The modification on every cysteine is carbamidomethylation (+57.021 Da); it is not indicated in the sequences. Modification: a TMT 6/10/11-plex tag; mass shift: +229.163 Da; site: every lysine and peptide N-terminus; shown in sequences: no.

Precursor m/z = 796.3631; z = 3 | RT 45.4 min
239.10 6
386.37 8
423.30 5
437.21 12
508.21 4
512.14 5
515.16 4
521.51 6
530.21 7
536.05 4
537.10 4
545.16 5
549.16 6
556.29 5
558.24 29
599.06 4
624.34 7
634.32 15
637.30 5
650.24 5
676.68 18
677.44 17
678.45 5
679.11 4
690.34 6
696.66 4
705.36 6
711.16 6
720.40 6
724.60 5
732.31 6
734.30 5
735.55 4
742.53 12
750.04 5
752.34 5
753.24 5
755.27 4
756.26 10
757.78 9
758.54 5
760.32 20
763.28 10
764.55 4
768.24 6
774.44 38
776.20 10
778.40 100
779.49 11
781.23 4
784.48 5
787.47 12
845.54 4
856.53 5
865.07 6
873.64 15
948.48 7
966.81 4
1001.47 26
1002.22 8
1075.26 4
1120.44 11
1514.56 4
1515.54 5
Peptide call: RETGAEPPEAGDCEASDGPGR, probability 0.90
Mods: only the fixed ones
Calculated mass: 2386.0658 Da
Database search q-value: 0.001
From protein: Family with sequence similarity 8, member A1 (Fam8a1, Q3URQ4)
Residues: 68-88
Species: Mus musculus
Residues whose order the peaks leave open: R1-E6, P7-E9, G11-D12, C13-E14, A15-R21
Fragment matches: y9 at 948.48, y11 at 1120.44, y15 at 1514.56, y15^2 at 757.78, b6 at 873.64, b6^2 at 437.21, b9^2 at 599.06, b10^2 at 634.32, b12^2 at 720.40, b14^2 at 865.07, y4 or b1 at 386.37, y20^2 or b17^2 at 1001.47

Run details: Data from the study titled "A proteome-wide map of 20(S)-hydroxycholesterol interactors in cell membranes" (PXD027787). Origin (species): Mus musculus. The peptides come from proteins digested with trypsin. Acquired with CID fragmentation. Fragment m/z values are accurate only to about 0.5.